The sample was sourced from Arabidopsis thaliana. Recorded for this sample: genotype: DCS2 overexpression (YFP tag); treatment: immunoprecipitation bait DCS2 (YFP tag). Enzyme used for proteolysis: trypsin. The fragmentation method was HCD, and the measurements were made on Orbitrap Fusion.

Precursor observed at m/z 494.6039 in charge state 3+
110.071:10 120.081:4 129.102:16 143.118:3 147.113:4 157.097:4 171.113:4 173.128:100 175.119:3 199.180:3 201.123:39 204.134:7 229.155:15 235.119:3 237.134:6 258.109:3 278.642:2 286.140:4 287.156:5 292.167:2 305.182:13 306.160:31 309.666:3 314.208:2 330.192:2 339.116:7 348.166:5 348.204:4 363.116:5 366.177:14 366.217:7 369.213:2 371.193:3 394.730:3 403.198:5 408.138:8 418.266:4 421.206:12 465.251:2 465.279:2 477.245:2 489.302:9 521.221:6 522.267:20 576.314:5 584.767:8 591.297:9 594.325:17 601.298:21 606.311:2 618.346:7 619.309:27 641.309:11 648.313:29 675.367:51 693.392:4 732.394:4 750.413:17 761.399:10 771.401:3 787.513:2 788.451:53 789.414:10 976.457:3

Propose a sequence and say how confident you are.
KYEPTIGVEVHPL
Chance of being right: 99%
Not ruled out: none close

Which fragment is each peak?
110.071 → immonium H
229.155 → y2
286.140 → int. GVE
292.167 → b2
348.166 → int. EVH-18
348.204 → y3-18
366.177 → int. EVH
366.217 → y3
369.213 → int. PTIG
403.198 → b3-18
421.206 → b3
465.279 → y4
576.314 → y5-18
594.325 → y5
601.298 → b5-18
619.309 → b5
693.392 → y6
732.394 → b6
750.413 → y7
771.401 → b7-18
789.414 → b7

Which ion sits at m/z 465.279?
Assignment for m/z 465.279: y4, i.e. the last 4 residues (VHPL), charge 1+.